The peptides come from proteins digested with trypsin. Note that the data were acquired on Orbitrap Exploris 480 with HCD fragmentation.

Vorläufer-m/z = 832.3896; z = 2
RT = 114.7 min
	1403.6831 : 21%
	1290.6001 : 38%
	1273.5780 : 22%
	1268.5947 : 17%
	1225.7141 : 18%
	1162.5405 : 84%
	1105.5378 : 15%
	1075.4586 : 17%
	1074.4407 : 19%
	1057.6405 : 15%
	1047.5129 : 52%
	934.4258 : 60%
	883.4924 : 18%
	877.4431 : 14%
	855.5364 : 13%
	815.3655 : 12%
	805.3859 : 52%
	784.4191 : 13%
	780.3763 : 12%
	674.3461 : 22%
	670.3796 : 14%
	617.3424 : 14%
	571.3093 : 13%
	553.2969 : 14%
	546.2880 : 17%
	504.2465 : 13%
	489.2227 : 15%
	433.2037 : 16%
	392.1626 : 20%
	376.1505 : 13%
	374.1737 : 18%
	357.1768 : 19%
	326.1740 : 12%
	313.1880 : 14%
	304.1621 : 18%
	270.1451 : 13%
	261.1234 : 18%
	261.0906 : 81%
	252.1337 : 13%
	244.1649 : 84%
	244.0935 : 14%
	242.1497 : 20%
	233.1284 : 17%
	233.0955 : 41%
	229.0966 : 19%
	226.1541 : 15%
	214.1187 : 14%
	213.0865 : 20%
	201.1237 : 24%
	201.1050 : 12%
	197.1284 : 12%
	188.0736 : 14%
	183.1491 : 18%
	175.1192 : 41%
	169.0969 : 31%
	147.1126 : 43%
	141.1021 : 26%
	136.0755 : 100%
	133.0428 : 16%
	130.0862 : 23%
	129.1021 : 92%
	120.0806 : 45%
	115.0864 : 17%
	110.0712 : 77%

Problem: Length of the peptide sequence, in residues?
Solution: Peptide length = 13 residues.

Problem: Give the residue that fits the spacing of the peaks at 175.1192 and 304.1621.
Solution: The distance between the peaks is 129.0429, which fits the residue mass of glutamate (E), 129.0426.

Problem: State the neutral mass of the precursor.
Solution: Take the m/z, subtract 1.00728, multiply what remains by 2, and you get 1662.765 Da.

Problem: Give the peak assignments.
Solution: 175.1192 y(1), 233.0955 a(2), 261.0906 b(2), 304.1621 y(2), 357.1768 internal LQD, 374.1737 b(3), 433.2037 y(3), 546.2880 y(4), 674.3461 y(5), 805.3859 y(6), 934.4258 y(7), 1047.5129 y(8), 1162.5405 y(9), 1273.5780 y(10)-NH3, 1290.6001 y(10), 1403.6831 y(11)

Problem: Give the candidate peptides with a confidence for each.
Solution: {"MELQDLEMQLEER": 0.99}
Likely interfering peptide: LPDYKPYPMYPATTSLVNVVPK, 3+, precursor 831.77. Ions: 147.1126 y(1), 244.1649 y(2), 877.4431 b(7), 1105.5378 b(9), 1225.7141 y(12), 1268.5947 b(10)